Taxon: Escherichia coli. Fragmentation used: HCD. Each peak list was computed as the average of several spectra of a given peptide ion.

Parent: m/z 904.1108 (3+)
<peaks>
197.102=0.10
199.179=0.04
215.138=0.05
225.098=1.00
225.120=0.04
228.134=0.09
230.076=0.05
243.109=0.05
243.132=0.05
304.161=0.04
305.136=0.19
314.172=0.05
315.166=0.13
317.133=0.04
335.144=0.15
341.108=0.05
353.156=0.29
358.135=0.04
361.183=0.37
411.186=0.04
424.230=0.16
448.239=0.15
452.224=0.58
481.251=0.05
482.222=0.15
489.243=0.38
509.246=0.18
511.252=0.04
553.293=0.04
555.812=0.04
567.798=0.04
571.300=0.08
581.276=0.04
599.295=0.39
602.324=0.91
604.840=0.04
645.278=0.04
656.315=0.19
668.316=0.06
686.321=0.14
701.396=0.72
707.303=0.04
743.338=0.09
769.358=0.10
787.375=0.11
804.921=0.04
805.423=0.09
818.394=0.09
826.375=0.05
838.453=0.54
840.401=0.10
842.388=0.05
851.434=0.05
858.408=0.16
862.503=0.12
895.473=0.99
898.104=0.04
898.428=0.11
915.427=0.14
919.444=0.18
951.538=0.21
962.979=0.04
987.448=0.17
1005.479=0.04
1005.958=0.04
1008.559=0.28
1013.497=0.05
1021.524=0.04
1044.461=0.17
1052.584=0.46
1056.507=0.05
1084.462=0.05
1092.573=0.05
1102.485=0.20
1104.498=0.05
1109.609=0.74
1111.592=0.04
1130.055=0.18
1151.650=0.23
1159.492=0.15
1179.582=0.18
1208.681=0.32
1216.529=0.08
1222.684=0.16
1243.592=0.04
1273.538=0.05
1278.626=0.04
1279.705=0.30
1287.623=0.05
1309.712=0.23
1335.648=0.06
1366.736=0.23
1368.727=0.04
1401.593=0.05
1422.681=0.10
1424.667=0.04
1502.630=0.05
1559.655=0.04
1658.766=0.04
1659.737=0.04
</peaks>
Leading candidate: HSQVFSTAEDNQSAVTIH[+57.0215]VLQGER (prob. 0.99)
Chemical formula: C114H180N36O41
Intensity explained: 68%
Cleavages seen: 21 of 23
Protein: Chaperone protein DnaK (dnaK, P0A6Y8)
Position in protein: 422-445
Protein's organism: Escherichia coli
Assigned peaks:
m/z 197.102: a2
m/z 215.138: TI internal
m/z 225.098: b2
m/z 228.134: QV internal
m/z 230.076: DN internal
m/z 243.109: NQ internal
m/z 304.161: y2
m/z 315.166: SQV internal
m/z 335.144: b3-H2O
m/z 353.156: b3
m/z 358.135: DNQ internal
m/z 361.183: y3
m/z 424.230: a4
m/z 448.239: y7++
m/z 452.224: b4
m/z 489.243: y4
m/z 571.300: a5
m/z 581.276: b5-H2O
m/z 599.295: b5
m/z 602.324: y5
m/z 604.840: y10++
m/z 668.316: b6-H2O
m/z 686.321: b6
m/z 701.396: y6
m/z 707.303: b13-H2O++
m/z 769.358: b7-H2O
m/z 787.375: b7
m/z 804.921: y14++
m/z 840.401: b8-H2O
m/z 858.408: b8
m/z 895.473: y7
m/z 898.104: precursor-H2O+++
m/z 898.428: precursor-NH3+++
m/z 987.448: b9
m/z 1005.479: b18++
m/z 1008.559: y8
m/z 1056.507: y19++
m/z 1084.462: b10-H2O
m/z 1092.573: y9-NH3
m/z 1102.485: b10
m/z 1109.609: y9
m/z 1130.055: y20++
m/z 1179.582: y21++
m/z 1208.681: y10
m/z 1216.529: b11
m/z 1243.592: y22++
m/z 1278.626: y23-NH3++
m/z 1279.705: y11
m/z 1366.736: y12
m/z 1502.630: b14